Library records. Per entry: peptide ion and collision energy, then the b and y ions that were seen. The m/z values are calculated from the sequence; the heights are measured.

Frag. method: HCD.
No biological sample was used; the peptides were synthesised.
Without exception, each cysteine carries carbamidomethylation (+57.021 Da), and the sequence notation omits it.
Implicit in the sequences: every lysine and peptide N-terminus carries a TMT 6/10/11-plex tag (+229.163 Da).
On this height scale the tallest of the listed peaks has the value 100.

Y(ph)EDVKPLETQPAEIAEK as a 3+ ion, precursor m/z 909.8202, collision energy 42
peak(376.276, 88.0) "y1"
peak(473.200, 21.0) "b1"
peak(493.790, 2.0) "y7++"
peak(505.318, 46.0) "y2"
peak(576.355, 74.0) "y3"
peak(587.302, 58.0) "b5++"
peak(602.242, 15.0) "b2"
peak(635.828, 9.0) "b6++"
peak(689.440, 33.0) "y4"
peak(692.370, 18.0) "b7++"
peak(717.269, 100.0) "b3"
peak(756.891, 26.0) "b8++"
peak(807.415, 7.0) "b9++"
peak(816.338, 23.0) "b4"
peak(818.482, 16.0) "y5"
peak(871.444, 10.0) "b10++"
peak(889.519, 15.0) "y6"
peak(919.971, 2.0) "b11++"
peak(955.489, 2.0) "b12++"
peak(956.561, 2.0) "y13++"
peak(986.572, 60.0) "y7"
peak(1020.011, 3.0) "b13++"
peak(1114.631, 3.0) "y8"
peak(1173.596, 13.0) "b5"
peak(1215.678, 4.0) "y9"
peak(1344.721, 2.0) "y10"
peak(1383.733, 2.0) "b7"
peak(1554.858, 6.0) "y12"

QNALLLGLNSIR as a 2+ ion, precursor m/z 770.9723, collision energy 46
peak(175.119, 84.0) "y1"
peak(288.203, 13.0) "y2"
peak(358.229, 54.0) "b1"
peak(375.235, 11.0) "y3"
peak(472.272, 77.0) "b2"
peak(489.278, 7.0) "y4"
peak(543.309, 96.0) "b3"
peak(602.362, 4.0) "y5"
peak(656.393, 100.0) "b4"
peak(659.383, 12.0) "y6"
peak(769.477, 60.0) "b5"
peak(772.468, 11.0) "y7"
peak(882.561, 12.0) "b6"
peak(885.552, 9.0) "y8"
peak(939.582, 20.0) "b7"
peak(998.636, 7.0) "y9"
peak(1052.667, 3.0) "b8"
peak(1069.673, 6.0) "y10"
peak(1183.716, 7.0) "y11"
peak(1366.826, 4.0) "b11"

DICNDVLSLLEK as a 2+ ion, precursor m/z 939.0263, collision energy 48
peak(345.197, 100.0) "b1"
peak(376.276, 17.0) "y1"
peak(458.281, 19.0) "b2"
peak(505.318, 7.0) "y2"
peak(618.312, 10.0) "b3"
peak(618.402, 4.0) "y3"
peak(731.486, 2.0) "y4"
peak(732.355, 8.0) "b4"
peak(818.518, 2.0) "y5"
peak(847.382, 65.0) "b5"
peak(931.603, 1.0) "y6"
peak(946.450, 10.0) "b6"
peak(1059.534, 3.0) "b7"
peak(1146.566, 1.0) "b8"

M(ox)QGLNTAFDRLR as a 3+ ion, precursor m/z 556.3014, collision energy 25
peak(175.119, 12.5) "y1"
peak(222.656, 100.0) "y3++"
peak(690.351, 12.5) "b10++"
peak(746.893, 25.0) "b11++"
peak(1223.593, 25.0) "b9"

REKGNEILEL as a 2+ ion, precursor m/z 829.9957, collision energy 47
peak(132.102, 11.0) "y1"
peak(386.271, 19.0) "b1"
peak(487.313, 9.0) "y4"
peak(515.314, 14.0) "b2"
peak(522.322, 28.0) "b5++"
peak(572.842, 100.0) "y8++"
peak(586.843, 59.0) "b6++"
peak(643.385, 8.0) "b7++"
peak(699.927, 1.0) "b8++"
peak(787.420, 3.0) "y7"
peak(1043.636, 4.0) "b5"
peak(1144.677, 12.0) "y8"
peak(1172.679, 8.0) "b6"